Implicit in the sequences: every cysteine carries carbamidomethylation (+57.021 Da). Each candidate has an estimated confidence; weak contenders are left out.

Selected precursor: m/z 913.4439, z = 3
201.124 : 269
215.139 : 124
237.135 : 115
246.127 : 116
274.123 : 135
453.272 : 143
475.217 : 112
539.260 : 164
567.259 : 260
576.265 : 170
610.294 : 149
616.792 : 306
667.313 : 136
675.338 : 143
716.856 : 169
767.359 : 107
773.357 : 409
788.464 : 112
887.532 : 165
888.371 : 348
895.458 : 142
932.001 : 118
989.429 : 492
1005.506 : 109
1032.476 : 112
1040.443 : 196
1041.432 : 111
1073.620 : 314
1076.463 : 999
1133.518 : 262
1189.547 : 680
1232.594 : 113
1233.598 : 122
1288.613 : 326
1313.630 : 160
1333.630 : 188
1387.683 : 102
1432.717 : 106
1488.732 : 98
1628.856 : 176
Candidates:
- VTPTFESSSNSLTVVLSTDYANSYR - 99%
Precursor error: +0.6 ppm; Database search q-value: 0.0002; Source protein: CUB and zona pellucida-like domain-containing protein 1 (CUZD1, Q86UP6); Measured neutral mass: 2737.310 Da
Peak labels:
539.260: y4
610.294: y5
773.357: y6
989.429: y8
1076.463: y9
1189.547: y10
1288.613: y11
1387.683: y12
1488.732: y13
201.124: b2
675.338: b6
1333.630: b13-H2O
215.139: int LT
475.217: int PTFE

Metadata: The peptides come from proteins digested with trypsin.